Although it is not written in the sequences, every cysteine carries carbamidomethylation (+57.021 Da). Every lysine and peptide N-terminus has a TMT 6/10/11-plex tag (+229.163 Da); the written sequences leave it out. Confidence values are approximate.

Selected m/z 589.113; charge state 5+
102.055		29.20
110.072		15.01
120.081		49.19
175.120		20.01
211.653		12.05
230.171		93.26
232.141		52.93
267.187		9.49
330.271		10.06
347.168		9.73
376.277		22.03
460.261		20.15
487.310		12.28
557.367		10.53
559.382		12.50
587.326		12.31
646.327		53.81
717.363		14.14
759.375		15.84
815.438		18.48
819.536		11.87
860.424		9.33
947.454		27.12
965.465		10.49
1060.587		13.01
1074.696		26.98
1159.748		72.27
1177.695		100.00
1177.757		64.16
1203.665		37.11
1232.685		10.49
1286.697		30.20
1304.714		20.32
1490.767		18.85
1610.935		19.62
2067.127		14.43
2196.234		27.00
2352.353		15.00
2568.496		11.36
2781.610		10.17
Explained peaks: y1 = 175.120, y2 = 232.141, y3 = 347.168, y9 = 1232.685, y11 = 1490.767, b2 = 460.261, b4 = 646.327, b5 = 717.363, b7 = 1203.665, b8 = 1304.714, b12 = 2067.127, b8-H2O = 1286.697, immonium E = 102.055, immonium F = 120.081, whole tag = 230.171
First choice: TEADAEKTFEEKQGTEIDGR
Confidence in the match: firm
Also possible: none found
Modified residues: only the fixed ones
Formula: C117[13C]12H208N29[15N]3O45
Share of listed intensity explained: 45%
Taxon: Homo sapiens
Measured neutral mass: 2940.529 Da
Residues the ladder does not order: T1-E2, A3-D4, E6-K7, Q13-I17

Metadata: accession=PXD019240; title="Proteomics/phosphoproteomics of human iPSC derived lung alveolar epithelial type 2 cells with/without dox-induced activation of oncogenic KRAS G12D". The sample was obtained from Homo sapiens. Sample details: strain: iPSC line with NKX2-1 GFP and SFTPC tdTomato reporters; material: iPSC-derived alveolar epithelial type 2 cells; genotype: doxycycline-inducible KRAS G12D in AAVS1; extract: whole proteome; tmt mix: doxycycline vs vehicle. The sample was digested using trypsin. Instrument for these spectra: Q Exactive HF-X. The peak lists were processed by MaxQuant, which moves fragments of known charge to their 1+ m/z.